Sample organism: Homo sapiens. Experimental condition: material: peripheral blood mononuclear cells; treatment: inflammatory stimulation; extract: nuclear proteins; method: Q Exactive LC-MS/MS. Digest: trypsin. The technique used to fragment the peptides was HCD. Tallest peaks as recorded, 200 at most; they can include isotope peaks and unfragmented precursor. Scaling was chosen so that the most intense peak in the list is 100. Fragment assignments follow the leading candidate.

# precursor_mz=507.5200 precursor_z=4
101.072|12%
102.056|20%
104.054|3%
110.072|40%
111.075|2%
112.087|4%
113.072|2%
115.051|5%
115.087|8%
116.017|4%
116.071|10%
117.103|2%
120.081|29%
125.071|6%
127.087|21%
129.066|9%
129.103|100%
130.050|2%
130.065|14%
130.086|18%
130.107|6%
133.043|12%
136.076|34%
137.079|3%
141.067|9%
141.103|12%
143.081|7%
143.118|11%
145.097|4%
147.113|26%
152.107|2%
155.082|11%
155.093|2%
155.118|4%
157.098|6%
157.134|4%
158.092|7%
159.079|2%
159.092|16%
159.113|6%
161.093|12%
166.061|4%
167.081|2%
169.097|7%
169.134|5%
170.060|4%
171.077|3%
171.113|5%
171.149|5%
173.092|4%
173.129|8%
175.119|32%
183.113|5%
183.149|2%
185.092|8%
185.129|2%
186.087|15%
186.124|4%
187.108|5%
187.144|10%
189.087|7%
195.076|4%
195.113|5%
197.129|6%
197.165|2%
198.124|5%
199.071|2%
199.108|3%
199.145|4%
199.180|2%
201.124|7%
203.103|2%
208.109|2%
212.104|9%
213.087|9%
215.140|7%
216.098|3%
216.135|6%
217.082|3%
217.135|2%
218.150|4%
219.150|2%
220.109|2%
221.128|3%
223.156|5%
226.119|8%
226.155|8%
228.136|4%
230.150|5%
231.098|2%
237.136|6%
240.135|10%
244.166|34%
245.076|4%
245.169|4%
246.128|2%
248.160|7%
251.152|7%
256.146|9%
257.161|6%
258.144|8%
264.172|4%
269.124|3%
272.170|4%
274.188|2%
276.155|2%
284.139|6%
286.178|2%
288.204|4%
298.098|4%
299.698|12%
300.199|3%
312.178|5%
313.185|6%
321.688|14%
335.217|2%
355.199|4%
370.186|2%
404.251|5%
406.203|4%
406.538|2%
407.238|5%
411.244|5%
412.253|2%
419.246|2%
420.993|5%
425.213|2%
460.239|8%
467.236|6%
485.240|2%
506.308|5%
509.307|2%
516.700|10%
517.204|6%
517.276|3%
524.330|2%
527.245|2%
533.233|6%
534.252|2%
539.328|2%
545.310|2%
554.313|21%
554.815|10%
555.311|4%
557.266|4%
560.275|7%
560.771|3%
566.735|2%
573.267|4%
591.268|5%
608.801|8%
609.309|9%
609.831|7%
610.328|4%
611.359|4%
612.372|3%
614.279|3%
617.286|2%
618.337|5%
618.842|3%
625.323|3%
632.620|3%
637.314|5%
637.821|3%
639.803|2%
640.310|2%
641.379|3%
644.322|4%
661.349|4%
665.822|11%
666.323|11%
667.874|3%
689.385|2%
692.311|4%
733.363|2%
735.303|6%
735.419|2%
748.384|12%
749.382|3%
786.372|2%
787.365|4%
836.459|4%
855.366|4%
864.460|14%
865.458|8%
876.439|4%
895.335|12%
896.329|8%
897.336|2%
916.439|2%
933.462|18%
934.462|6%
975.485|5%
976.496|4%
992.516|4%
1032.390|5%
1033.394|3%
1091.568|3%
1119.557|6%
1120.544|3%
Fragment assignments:
y1 +K	147.113
y2 +E	276.155
y3 +K	404.251
y5 +QE	661.349
y6 +S	748.384
y7 +Q	876.439
y8 +G	933.462
y8^2	467.236
y9^2 +W	560.275
y10^2 +P	608.801
y10^3	406.203
y11^2 +G	637.314
y11^3	425.213
y12^2 +G	665.822
b2 +AP	169.097
y1-18	129.103
y1-17	130.086
y2-18	258.144
y5-17	644.322
y8-17	916.439
a2	141.103
a3	228.136
imm(Q)	101.072
imm(E)	102.056
imm(W)	159.092
y10^3 isotope	406.538
y11^2 isotope	637.821
y12^2 isotope	666.323
y6 isotope	749.382
y8 isotope	934.462
Peptide: APSKLTVGGPWGQSQEKEK
Match confidence: 99%
Runners-up: -
Modifications: none; Formula: C89H143N25O29; Precursor error: +1.3 ppm; Matched intensity: 25%; Protein: FYN-binding protein 1 (FYB1, O15117); Order not fixed by the main ion series: A1-P2, S3-V7, Q15-E16